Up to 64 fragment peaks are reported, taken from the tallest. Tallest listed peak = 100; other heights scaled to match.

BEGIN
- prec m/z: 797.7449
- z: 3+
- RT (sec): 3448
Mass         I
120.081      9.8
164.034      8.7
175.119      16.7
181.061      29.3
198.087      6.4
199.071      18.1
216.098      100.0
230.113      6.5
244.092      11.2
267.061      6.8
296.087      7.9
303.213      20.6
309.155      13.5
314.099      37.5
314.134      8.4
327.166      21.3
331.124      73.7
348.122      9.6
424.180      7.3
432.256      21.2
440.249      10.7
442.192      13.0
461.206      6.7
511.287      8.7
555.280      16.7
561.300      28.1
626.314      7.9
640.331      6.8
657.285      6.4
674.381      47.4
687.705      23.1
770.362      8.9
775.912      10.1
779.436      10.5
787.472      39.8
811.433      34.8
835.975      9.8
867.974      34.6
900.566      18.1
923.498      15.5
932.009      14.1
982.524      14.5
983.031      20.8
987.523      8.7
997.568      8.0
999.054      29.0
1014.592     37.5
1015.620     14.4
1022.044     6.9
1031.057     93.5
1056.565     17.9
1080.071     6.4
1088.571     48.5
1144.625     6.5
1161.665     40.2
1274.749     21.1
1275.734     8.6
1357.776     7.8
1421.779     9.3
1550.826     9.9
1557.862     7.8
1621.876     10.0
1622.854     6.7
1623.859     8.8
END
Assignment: SQDPTQLAEM(+15.99)IFNLLLEEKR - 99%
Molecular formula: C104H171N27O35S
Error: -1.0 ppm
Cleavages seen: 17 of 19
Taxon: Homo sapiens
Measured neutral mass: 2390.213 Da
Stretches of unproven order: S1-Q2, N13-L14
Assigned peaks: 175.119 [y1]; 303.213 [y2]; 432.256 [y3]; 561.300 [y4]; 674.381 [y5]; 787.472 [y6]; 1014.592 [y8]; 1161.665 [y9]; 1274.749 [y10]; 1421.779 [y11]; 1550.826 [y12]; 775.912 [y12(2+)]; 1621.876 [y13]; 811.433 [y13(2+)]; 867.974 [y14(2+)]; 932.009 [y15(2+)]; 982.524 [y16(2+)]; 1031.057 [y17(2+)]; 687.705 [y17(3+)]; 1088.571 [y18(2+)]; 216.098 [b2]; 331.124 [b3]; 657.285 [b6]; 770.362 [b7]; 997.568 [y8-NH3]; 1144.625 [y9-NH3]; 1357.776 [y11-CH4SO]; 1557.862 [y13-CH4SO]; 779.436 [y13-CH4SO(2+)]; 835.975 [y14-CH4SO(2+)]; 923.498 [y15-NH3(2+)]; 999.054 [y17-CH4SO(2+)]; 1022.044 [y17-H2O(2+)]; 1056.565 [y18-CH4SO(2+)]; 1080.071 [y18-NH3(2+)]; 198.087 [b2-H2O]; 199.071 [b2-NH3]; 314.099 [b3-NH3]; 230.113 [internal-TQ]; 244.092 [internal-QD]; 309.155 [internal-PTQ-H2O]; 314.134 [internal-DPT]; 327.166 [internal-PTQ]; 348.122 [internal-AEM(+15.99)]; 440.249 [internal-PTQL]; 442.192 [internal-QDPT]; 461.206 [internal-LAEM(+15.99)]; 511.287 [internal-PTQLA]; 640.331 [internal-PTQLAE]; 120.081 [imm F]; 983.031 [y16(2+) isotope]

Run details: organism=Homo sapiens. Precursors were fragmented using HCD.